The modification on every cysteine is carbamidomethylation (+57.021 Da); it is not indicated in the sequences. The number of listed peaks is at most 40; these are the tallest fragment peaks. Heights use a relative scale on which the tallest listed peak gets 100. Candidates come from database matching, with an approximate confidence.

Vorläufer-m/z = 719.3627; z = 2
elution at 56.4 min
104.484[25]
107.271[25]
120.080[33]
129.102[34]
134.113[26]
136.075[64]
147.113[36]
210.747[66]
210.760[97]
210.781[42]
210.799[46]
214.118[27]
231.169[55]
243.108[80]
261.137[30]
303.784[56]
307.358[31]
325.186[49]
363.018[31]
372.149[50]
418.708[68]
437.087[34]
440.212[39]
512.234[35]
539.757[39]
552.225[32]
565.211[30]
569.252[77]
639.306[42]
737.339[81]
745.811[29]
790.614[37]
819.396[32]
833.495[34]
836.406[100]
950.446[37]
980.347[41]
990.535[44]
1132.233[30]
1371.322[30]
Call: NPIDEPAVNQELV
Match confidence: 99%
Modified residues: none; Molecular formula: C62H100N16O23; Intensity explained: 33%; Backbone bonds with an ion: 7 of 12; Specificity: one end was not made by the enzyme
Ion assignments: 836.41 (b8+) | 737.34 (b7+) | 569.25 (b5+) | 231.17 (y2+) | 372.15 (internal NQE) | 325.19 (b3+) | 639.31 (internal PAVNQE) | 440.21 (b4+) | 950.45 (b9+) | 552.23 (b5-NH3+) | 819.40 (b8-NH3+)

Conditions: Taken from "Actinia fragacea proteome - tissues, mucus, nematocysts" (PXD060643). Sample from Actinia fragacea. Proteolysis: trypsin. Mass spectrometer Q Exactive HF, fragmentation HCD.